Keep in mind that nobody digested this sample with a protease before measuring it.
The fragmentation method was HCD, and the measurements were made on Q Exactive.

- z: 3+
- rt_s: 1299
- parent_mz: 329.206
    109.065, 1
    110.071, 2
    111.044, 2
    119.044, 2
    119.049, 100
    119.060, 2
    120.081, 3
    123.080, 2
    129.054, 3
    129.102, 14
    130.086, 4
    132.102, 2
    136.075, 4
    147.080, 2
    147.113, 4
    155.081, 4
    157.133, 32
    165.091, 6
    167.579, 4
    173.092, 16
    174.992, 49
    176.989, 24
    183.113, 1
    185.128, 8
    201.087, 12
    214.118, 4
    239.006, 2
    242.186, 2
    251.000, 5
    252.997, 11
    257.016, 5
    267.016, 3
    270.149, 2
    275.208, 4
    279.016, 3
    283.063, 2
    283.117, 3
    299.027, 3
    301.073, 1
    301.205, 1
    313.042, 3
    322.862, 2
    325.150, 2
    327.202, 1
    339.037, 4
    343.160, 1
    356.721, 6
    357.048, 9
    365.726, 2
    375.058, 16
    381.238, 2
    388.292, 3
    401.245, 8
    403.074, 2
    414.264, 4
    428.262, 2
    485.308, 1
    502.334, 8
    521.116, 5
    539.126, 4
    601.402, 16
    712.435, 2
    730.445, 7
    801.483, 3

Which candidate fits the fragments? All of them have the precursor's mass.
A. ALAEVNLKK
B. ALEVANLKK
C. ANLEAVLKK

Choice A, ALAEVNLKK.

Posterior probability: 0.99
Fragment assignments: 129.102 y1-18 | 130.086 y1-17 | 147.113 y1 | 157.133 a2 | 185.128 b2 | 275.208 y2 | 301.205 y5(2+) | 325.150 internal EVN-18 | 327.202 internal VNL | 343.160 internal EVN | 356.721 y6-18(2+) | 365.726 y6(2+) | 388.292 y3 | 401.245 y7(2+) | 485.308 y4-17 | 502.334 y4 | 601.402 y5 | 712.435 y6-18 | 730.445 y6 | 801.483 y7